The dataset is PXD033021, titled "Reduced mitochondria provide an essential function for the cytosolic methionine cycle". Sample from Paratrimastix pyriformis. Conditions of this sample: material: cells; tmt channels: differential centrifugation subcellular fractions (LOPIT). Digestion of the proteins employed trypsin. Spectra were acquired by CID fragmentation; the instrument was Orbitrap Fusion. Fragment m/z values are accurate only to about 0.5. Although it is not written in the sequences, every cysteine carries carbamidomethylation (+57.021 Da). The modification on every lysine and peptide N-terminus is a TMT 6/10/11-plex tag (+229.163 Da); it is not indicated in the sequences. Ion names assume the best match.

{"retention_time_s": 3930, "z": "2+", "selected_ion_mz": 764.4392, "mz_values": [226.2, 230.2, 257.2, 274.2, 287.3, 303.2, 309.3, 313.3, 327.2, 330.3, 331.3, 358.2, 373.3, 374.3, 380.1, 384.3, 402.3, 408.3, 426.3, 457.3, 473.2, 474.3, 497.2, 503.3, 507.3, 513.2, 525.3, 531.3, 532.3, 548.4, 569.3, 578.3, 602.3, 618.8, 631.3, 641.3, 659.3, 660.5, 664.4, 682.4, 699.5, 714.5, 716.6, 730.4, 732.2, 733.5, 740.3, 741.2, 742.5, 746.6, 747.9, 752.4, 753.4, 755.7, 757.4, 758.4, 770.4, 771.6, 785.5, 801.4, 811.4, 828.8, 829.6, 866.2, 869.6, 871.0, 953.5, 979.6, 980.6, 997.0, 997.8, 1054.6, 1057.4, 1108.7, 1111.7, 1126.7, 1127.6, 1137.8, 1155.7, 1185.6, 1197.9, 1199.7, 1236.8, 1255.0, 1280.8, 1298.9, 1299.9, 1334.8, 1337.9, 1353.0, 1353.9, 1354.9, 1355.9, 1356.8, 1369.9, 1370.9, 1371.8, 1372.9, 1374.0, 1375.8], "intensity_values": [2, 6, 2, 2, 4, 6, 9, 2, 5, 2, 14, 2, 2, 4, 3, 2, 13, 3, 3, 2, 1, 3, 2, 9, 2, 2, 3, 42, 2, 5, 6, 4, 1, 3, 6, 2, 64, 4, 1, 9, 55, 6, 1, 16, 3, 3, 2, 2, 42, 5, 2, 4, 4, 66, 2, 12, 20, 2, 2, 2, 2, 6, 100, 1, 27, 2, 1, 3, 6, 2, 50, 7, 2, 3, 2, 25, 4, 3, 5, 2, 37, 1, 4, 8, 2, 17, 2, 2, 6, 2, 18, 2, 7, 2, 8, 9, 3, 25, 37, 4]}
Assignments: 474.3 = y4 | 699.5 = y6 | 770.4 = y7 | 869.6 = y8 | 997.8 = y9 | 1126.7 = y10 | 1197.9 = y11 | 331.3 = b1 | 402.3 = b2 | 531.3 = b3 | 659.3 = b4 | 758.4 = b5 | 829.6 = b6 | 1054.6 = b8 | 1155.7 = b9 | 1255.0 = b10 | 1353.9 = b11 | 682.4 = y6-NH3 | 753.4 = y7-NH3 | 979.6 = y9-H2O | 980.6 = y9-NH3 | 1108.7 = y10-H2O | 384.3 = b2-H2O | 811.4 = b6-H2O | 1137.8 = b9-H2O | 1236.8 = b10-H2O | 303.2 = a1 | 374.3 = a2 | 503.3 = a3 | 631.3 = a4 | 730.4 = a5 | 755.7 = parent-H2O^2 | 532.3 = b3 isotope | 660.5 = b4 isotope | 771.6 = y7 isotope | 1127.6 = y10 isotope | 1354.9 = b11 isotope
Call: TAEQVAPQTVVR
Confidence: 0.99
Molecular formula: C63[13C]4H115N18[15N]O21
Calculated mass: 1526.8619 Da
Matched intensity: 69%
Bond coverage: 10 of 11
Taxon: Paratrimastix pyriformis
Stretches of unproven order: P7-Q8